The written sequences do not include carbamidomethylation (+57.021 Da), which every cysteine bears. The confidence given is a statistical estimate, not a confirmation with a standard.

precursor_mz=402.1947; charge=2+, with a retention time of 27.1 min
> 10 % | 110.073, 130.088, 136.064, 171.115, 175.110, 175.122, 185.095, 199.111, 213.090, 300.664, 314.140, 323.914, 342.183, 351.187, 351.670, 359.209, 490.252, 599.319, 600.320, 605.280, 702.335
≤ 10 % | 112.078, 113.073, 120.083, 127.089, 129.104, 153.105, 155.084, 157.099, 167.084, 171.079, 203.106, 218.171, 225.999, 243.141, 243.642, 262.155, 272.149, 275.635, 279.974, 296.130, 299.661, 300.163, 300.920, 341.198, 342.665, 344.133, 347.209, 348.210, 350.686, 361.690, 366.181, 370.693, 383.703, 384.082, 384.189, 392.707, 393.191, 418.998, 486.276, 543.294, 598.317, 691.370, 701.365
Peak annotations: 157.099 int. PS-CO | 167.084 int. PS-H2O | 171.115 a_2 | 175.122 y_1 | 185.095 int. PS | 199.111 b_2 | 213.090 int. PD | 262.155 y_2 | 296.130 b_3-H2O | 314.140 b_3 | 341.198 y_3-H2O | 342.183 y_3-NH3 | 342.665 y_6-H2O++ | 344.133 int. PDM | 351.670 y_6++ | 359.209 y_3 | 393.191 precursor-H2O++ | 490.252 y_4 | 605.280 y_5 | 702.335 y_6
Best match: TPDMPSR, probability 0.99
PTMs: none
Chemical formula: C32H54N10O12S
Calculated mass: 802.3643 Da
Error: +13.1 ppm
Cleavages seen: 6 of 6
Measured neutral mass: 802.375 Da
Residues whose order the peaks leave open: none

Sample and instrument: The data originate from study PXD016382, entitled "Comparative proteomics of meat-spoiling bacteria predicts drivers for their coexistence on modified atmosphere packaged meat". The sample: material: bacterial cells; medium: meat simulation medium; time: exponential growth phase. The protein sample was treated with trypsin for digestion. Instrument = Q Exactive HF-X; fragmentation = HCD.